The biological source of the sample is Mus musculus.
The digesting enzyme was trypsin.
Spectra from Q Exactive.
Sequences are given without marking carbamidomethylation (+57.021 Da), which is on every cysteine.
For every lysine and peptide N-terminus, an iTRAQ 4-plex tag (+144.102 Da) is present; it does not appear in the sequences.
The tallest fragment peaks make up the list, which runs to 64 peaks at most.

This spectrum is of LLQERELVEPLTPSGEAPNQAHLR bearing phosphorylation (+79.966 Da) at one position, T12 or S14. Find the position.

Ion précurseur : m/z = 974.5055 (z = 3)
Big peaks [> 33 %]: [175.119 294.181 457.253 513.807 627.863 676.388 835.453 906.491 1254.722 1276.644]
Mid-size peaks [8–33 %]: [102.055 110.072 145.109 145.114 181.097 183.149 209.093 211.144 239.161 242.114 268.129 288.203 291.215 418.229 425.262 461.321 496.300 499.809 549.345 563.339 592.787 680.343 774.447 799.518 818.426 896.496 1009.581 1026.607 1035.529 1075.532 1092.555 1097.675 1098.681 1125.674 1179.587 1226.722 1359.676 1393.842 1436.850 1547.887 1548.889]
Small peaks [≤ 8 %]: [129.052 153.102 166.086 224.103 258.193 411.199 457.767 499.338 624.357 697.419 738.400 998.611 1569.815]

The ion evidence from y11 at 1179.587 and y12 at 1276.644 matches a modified T12 and not a modification on S14. The site is T12, and the peptide is written LLQERELVEPLT[Phospho]PSGEAPNQAHLR.

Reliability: very strong
Explained peaks: 175.12 -> y1 | 288.20 -> y2 | 425.26 -> y3 | 496.30 -> y4 | 624.36 -> y5 | 738.40 -> y6 | 835.45 -> y7 | 418.23 -> y7++ | 906.49 -> y8 | 1035.53 -> y9 | 1092.56 -> y10 | 1179.59 -> y11 | 1276.64 -> y12 | 258.19 -> b1 | 499.34 -> b3 | 1026.61 -> b7 | 513.81 -> b7++ | 1125.67 -> b8 | 563.34 -> b8++ | 1254.72 -> b9 | 627.86 -> b9++ | 676.39 -> b10++ | 818.43 -> y7-NH3 | 1075.53 -> y10-NH3 | 1359.68 -> y13-H3PO4 | 680.34 -> y13-H3PO4++ | 1569.82 -> y15-H3PO4 | 896.50 -> b6-NH3 | 1009.58 -> b7-NH3 | 1547.89 -> b12-H3PO4 | 774.45 -> b12-H3PO4++ | 998.61 -> a7 | 1097.68 -> a8 | 1226.72 -> a9 | 183.15 -> internal-PL-CO | 211.14 -> internal-PL | 224.10 -> internal-PSG-H2O | 242.11 -> internal-PSG | 411.20 -> internal-APNQ | 102.06 -> immonium E | 110.07 -> immonium H | 145.11 -> tag ion | 1098.68 -> a8 iso1 | 1548.89 -> b12-H3PO4 iso1